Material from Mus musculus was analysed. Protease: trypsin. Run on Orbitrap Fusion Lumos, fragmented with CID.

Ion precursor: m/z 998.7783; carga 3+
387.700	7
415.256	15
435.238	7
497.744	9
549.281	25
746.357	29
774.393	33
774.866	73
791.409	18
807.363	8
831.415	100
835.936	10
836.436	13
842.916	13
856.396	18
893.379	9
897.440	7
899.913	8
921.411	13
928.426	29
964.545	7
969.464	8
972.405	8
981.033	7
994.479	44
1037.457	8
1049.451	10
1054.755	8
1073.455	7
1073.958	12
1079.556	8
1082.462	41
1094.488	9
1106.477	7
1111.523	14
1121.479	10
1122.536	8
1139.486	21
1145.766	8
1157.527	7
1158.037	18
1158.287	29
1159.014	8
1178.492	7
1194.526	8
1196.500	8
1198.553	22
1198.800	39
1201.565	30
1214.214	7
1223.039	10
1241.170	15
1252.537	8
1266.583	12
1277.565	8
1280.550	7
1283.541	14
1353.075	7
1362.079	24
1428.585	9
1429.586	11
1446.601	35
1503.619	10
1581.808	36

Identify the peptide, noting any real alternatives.
SGVGSYQQNSMGSYGPQGSQYGPQGGYPR (prob. 99%)

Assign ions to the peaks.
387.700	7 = y7²⁺
415.256	15 = ?
435.238	7 = y3
497.744	9 = y9²⁺
549.281	25 = y5
746.357	29 = y14²⁺
774.393	33 = y7
774.866	73 = y15²⁺
791.409	18 = ?
807.363	8 = b8
831.415	100 = y8
835.936	10 = ?
836.436	13 = ?
842.916	13 = ?
856.396	18 = y16²⁺
893.379	9 = ?
897.440	7 = ?
899.913	8 = y17²⁺
921.411	13 = b9
928.426	29 = y18²⁺
964.545	7 = ?
969.464	8 = ?
972.405	8 = ?
981.033	7 = ?
994.479	44 = y9
1037.457	8 = y20²⁺
1049.451	10 = ?
1054.755	8 = ?
1073.455	7 = ?
1073.958	12 = ?
1079.556	8 = ?
1082.462	41 = ?
1094.488	9 = y21²⁺
1106.477	7 = ?
1111.523	14 = ?
1121.479	10 = b11-H2O
1122.536	8 = y10
1139.486	21 = b11
1145.766	8 = ?
1157.527	7 = ?
1158.037	18 = ?
1158.287	29 = ?
1159.014	8 = ?
1178.492	7 = b12-H2O
1194.526	8 = ?
1196.500	8 = b12
1198.553	22 = ?
1198.800	39 = ?
1201.565	30 = ?
1214.214	7 = ?
1223.039	10 = ?
1241.170	15 = ?
1252.537	8 = ?
1266.583	12 = y12
1277.565	8 = ?
1280.550	7 = ?
1283.541	14 = b13
1353.075	7 = ?
1362.079	24 = ?
1428.585	9 = b14-H2O
1429.586	11 = b14-NH3
1446.601	35 = b14
1503.619	10 = b15
1581.808	36 = ?

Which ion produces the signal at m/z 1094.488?
Identity of m/z 1094.488: y21²⁺ - the last 21 residues (NSMGSYGPQGSQYGPQGGYPR), charge 2+.

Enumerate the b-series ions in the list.
b8, b9, b11, b12, b13, b14 and b15.

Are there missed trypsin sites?
Zero missed sites.